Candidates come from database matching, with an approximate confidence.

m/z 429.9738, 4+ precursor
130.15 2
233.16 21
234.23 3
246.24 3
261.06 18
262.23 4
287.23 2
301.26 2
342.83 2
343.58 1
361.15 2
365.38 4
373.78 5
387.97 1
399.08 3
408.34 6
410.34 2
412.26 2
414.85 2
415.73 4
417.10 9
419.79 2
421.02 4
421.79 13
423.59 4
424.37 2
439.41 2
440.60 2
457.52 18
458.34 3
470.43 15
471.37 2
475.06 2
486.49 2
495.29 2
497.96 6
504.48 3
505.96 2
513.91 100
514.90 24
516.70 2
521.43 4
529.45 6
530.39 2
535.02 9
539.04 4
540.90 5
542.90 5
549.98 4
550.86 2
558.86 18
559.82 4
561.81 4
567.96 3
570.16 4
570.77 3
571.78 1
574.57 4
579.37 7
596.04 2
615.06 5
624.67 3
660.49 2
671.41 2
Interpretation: RLEAMEEHFVQSLK
Probability: 0.95
Modified residues: none; Calculated monoisotopic mass: 1715.8665 Da; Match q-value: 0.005; From protein: KOW domain-containing protein (Tb03.30P12.320, Q57ZE0); Protein positions: 289-302
Fragment assignments:
457.52  b11^3 or y4-18
470.43  b4
471.37  b4 isotope
558.86  y9^2

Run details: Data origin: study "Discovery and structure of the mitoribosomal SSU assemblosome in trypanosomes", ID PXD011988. Sample: Trypanosoma brucei brucei TREU927. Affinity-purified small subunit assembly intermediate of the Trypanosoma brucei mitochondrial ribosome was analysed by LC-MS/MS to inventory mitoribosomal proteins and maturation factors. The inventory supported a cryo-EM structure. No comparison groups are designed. Sample conditions: strain: TREU927; material: affinity-purified mitoribosomal small subunit assembly intermediate. Cleavage enzyme: trypsin. Data acquired on LTQ Orbitrap Elite. Fragment m/z values are accurate only to about 0.5.